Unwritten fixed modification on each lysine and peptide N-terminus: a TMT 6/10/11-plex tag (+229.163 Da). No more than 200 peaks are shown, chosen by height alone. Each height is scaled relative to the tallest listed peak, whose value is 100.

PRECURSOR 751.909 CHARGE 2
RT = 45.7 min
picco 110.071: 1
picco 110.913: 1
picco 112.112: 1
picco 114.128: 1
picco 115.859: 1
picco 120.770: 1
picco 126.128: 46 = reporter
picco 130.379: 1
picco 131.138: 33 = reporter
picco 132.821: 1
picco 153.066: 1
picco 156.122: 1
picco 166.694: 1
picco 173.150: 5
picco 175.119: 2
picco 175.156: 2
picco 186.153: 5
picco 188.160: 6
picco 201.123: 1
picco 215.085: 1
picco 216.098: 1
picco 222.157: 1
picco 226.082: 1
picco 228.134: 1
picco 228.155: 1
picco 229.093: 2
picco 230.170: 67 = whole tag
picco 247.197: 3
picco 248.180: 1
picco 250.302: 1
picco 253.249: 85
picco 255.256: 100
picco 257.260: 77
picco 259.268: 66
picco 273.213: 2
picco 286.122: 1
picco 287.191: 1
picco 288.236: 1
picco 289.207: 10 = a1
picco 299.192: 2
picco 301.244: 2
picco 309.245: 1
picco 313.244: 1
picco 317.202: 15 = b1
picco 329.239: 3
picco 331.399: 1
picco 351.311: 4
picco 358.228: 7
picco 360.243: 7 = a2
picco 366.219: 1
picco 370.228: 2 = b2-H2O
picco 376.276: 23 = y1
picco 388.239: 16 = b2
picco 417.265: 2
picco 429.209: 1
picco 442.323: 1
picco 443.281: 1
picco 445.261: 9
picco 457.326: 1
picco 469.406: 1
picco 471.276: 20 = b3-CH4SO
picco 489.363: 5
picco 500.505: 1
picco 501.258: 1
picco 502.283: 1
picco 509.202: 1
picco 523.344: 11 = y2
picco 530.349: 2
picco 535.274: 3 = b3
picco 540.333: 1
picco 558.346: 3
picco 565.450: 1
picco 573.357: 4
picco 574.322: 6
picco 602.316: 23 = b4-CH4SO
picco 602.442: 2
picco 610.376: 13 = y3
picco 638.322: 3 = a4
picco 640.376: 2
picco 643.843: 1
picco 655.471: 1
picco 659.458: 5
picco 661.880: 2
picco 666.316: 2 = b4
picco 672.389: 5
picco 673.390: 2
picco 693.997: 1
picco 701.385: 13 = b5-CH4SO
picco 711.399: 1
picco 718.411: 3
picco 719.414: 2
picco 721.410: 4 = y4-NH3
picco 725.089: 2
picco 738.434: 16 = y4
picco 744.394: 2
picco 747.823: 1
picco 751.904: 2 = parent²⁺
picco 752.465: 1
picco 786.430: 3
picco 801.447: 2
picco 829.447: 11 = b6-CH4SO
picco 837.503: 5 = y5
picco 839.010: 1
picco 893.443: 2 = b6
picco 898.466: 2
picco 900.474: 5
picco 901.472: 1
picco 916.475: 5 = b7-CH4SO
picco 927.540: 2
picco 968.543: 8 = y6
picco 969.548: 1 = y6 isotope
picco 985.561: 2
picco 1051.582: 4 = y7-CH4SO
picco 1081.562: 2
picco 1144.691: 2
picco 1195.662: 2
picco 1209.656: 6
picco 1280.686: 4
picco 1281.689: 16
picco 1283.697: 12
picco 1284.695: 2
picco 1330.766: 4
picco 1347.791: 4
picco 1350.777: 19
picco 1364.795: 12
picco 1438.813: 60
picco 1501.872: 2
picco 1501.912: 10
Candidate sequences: {"SAM[Oxidation]MVQSFK": "secure, 99%"}
Molecular formula: C60[13C]8H113N13[15N]2O18S2
Bond coverage: 8 of 8
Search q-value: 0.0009
From protein: Oil body-associated protein 2A (KIW84_015179, A0A9D5BQ22)
Neutral mass: 1501.803 Da
Residues the ladder does not order: none

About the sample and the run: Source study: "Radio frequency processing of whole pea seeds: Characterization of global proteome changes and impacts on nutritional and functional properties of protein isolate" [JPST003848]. Sample source (organism): Lathyrus oleraceus subsp. oleraceus. The sample: material: seed protein isolate. The protease here was trypsin. Analysis was carried out on Q Exactive.